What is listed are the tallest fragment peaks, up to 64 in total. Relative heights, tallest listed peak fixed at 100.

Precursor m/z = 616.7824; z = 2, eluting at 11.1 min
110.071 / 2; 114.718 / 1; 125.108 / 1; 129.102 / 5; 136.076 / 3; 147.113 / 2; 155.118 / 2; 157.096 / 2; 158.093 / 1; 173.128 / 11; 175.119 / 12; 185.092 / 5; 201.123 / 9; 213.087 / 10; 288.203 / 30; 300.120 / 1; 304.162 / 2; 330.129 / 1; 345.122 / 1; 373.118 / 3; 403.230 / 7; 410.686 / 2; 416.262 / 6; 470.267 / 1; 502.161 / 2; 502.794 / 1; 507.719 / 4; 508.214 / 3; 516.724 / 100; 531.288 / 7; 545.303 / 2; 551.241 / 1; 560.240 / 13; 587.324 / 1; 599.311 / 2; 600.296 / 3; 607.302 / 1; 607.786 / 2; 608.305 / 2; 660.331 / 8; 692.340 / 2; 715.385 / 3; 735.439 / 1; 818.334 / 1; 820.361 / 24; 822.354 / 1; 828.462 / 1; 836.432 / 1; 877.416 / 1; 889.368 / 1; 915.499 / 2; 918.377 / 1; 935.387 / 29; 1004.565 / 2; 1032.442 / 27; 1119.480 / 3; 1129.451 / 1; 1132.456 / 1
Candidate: LSPDC(+57.02)EDQIR
Reliability: 0.99
Elemental formula: C49H81N15O20S
Theoretical neutral mass: 1231.5503 Da
Precursor mass error: -0.0 ppm
Bond coverage: 9 of 9
Order taken from the database: none
Peaks accounted for:
110.071 / 2 <unassigned>; 114.718 / 1 <unassigned>; 125.108 / 1 <unassigned>; 129.102 / 5 <unassigned>; 136.076 / 3 <unassigned>; 147.113 / 2 <unassigned>; 155.118 / 2 <unassigned>; 157.096 / 2 <int. SP-CO>; 158.093 / 1 <y1-NH3>; 173.128 / 11 <a2>; 175.119 / 12 <y1>; 185.092 / 5 <int. SP>; 201.123 / 9 <b2>; 213.087 / 10 <int. PD>; 288.203 / 30 <y2>; 300.120 / 1 <int. SPD>; 304.162 / 2 <unassigned>; 330.129 / 1 <unassigned>; 345.122 / 1 <unassigned>; 373.118 / 3 <int. PDC(+57.02)>; 403.230 / 7 <unassigned>; 410.686 / 2 <y6^2>; 416.262 / 6 <y3>; 470.267 / 1 <unassigned>; 502.161 / 2 <int. PDC(+57.02)E>; 502.794 / 1 <unassigned>; 507.719 / 4 <y8-H2O^2>; 508.214 / 3 <y8-NH3^2>; 516.724 / 100 <y8^2>; 531.288 / 7 <y4>; 545.303 / 2 <unassigned>; 551.241 / 1 <y9-H2O^2>; 560.240 / 13 <y9^2>; 587.324 / 1 <unassigned>; 599.311 / 2 <unassigned>; 600.296 / 3 <unassigned>; 607.302 / 1 <unassigned>; 607.786 / 2 <unassigned>; 608.305 / 2 <unassigned>; 660.331 / 8 <y5>; 692.340 / 2 <unassigned>; 715.385 / 3 <unassigned>; 735.439 / 1 <unassigned>; 818.334 / 1 <unassigned>; 820.361 / 24 <y6>; 822.354 / 1 <unassigned>; 828.462 / 1 <unassigned>; 836.432 / 1 <unassigned>; 877.416 / 1 <unassigned>; 889.368 / 1 <unassigned>; 915.499 / 2 <unassigned>; 918.377 / 1 <unassigned>; 935.387 / 29 <y7>; 1004.565 / 2 <unassigned>; 1032.442 / 27 <y8>; 1119.480 / 3 <y9>; 1129.451 / 1 <unassigned>; 1132.456 / 1 <unassigned>

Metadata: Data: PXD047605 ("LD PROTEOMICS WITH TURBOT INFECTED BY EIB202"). Origin (species): Scophthalmus maximus. Sample details: material: liver lipid droplets; time: 48 hours post-injection; treatment: PBS injection (control). Enzyme: trypsin. MS2 spectra: HCD, acquired on Q Exactive HF.